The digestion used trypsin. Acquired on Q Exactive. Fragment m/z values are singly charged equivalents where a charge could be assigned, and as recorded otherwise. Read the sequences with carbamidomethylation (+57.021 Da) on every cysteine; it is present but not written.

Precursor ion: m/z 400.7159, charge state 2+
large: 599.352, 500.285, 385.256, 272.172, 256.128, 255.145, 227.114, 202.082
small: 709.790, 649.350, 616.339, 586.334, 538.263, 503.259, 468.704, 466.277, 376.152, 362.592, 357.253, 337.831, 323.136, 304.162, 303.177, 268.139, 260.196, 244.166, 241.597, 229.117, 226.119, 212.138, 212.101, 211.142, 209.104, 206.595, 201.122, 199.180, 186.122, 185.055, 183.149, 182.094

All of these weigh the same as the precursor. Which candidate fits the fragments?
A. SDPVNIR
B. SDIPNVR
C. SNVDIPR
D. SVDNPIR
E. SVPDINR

C - SNVDIPR. The matched b and y ions number 0 for A, 0 for B, 5 for C, 1 for D and 0 for E.

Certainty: 0.98
Annotated peaks:
ion	m/z
int. IP-CO	183.149
b2-NH3	185.055
int. DI-CO	201.122
b2	202.082
int. IP	211.142
int. DI	229.117
y2-NH3	255.145
y2	272.172
y3	385.256
y4	500.285
y5	599.352